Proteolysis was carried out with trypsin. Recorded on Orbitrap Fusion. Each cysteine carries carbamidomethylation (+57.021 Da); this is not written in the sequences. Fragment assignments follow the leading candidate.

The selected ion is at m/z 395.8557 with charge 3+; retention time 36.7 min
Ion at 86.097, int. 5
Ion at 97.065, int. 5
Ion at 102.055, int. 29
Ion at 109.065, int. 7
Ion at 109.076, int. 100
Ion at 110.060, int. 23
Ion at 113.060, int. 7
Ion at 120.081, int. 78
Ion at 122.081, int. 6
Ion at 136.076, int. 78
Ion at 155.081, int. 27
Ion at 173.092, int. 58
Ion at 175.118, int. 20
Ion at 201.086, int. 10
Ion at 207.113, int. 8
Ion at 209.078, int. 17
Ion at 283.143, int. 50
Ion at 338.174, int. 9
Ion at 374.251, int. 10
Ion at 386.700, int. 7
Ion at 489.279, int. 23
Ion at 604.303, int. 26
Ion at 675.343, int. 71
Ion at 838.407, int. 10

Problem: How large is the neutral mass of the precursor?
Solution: 1184.545 Da, the result of (m/z minus 1.00728) times 3.

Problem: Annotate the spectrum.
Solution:
175.118: y1
374.251: y3
489.279: y4
604.303: y5
675.343: y6
338.174: y6 2+
838.407: y7
201.086: b2
173.092: a2
102.055: imm(E)
120.081: imm(F)
136.076: imm(Y)

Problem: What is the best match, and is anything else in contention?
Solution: AEFYADDAKR (confidence 99%)

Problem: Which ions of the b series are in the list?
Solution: b2.

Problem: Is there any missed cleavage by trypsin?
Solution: Number missed: 1, directly after K9.